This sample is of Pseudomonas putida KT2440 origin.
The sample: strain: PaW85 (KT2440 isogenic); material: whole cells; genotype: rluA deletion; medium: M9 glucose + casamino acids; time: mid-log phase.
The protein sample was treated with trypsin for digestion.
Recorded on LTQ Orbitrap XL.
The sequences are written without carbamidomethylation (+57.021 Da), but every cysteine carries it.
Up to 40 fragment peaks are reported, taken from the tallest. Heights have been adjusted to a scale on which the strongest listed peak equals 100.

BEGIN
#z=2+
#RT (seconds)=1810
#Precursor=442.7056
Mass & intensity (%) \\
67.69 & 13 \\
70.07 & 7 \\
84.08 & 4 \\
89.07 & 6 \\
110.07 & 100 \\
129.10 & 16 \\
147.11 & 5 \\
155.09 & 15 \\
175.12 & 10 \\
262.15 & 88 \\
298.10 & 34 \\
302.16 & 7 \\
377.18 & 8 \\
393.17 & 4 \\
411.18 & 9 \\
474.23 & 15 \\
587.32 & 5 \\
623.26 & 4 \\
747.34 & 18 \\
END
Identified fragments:
- y1, 175.12
- y2, 262.15
- y3, 377.18
- y4, 474.23
- b3, 411.18
- b5, 623.26
- b3-H2O, 393.17
- imm. P, 70.07
- imm. H, 110.07
Peptide call: SHWPDSR [90%]
Bonds covered: 4 of 6 | Protein's organism: Pseudomonas putida | Neutral mass: 883.397 Da | Order taken from the database: S1-W3